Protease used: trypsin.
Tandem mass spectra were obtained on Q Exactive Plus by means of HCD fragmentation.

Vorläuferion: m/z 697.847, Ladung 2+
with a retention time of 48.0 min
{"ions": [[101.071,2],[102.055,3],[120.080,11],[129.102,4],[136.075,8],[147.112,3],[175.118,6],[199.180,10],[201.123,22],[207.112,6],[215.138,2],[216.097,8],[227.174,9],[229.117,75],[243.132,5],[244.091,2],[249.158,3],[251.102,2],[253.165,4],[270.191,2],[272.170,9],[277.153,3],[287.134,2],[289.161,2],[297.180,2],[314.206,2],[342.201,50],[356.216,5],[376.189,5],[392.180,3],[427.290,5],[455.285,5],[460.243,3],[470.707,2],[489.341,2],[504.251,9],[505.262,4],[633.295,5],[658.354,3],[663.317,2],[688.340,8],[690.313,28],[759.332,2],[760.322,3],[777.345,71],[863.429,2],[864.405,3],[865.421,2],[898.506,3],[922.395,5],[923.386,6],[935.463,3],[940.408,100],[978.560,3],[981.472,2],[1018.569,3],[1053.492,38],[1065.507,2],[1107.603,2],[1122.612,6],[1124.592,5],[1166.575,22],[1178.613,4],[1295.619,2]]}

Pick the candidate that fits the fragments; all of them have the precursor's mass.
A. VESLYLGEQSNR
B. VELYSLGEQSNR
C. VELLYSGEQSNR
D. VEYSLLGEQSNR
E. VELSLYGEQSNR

Selected: C, VELLYSGEQSNR. Matched ions (b and y): 9 for A, 12 for B, 15 for C, 10 for D and 11 for E.

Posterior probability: 99%
Fragment matches: y1 175.118 | y2 289.161 | y3 376.189 | y4 504.251 | y5 633.295 | y6 690.313 | y7 777.345 | y8 940.408 | y8 2+ 470.707 | y9 1053.492 | y10 1166.575 | y11 1295.619 | b2 229.117 | b3 342.201 | b4 455.285 | y7-H2O 759.332 | y7-NH3 760.322 | y8-H2O 922.395 | y8-NH3 923.386 | a2 201.123 | a3 314.206 | a4 427.290 | internal LL-CO 199.180 | internal EL-CO 215.138 | internal QS 216.097 | internal LL 227.174 | internal EL 243.132 | internal LY-CO 249.158 | internal YS 251.102 | internal LY 277.153 | internal ELL 356.216 | imm. Q 101.071 | imm. E 102.055 | imm. Y 136.075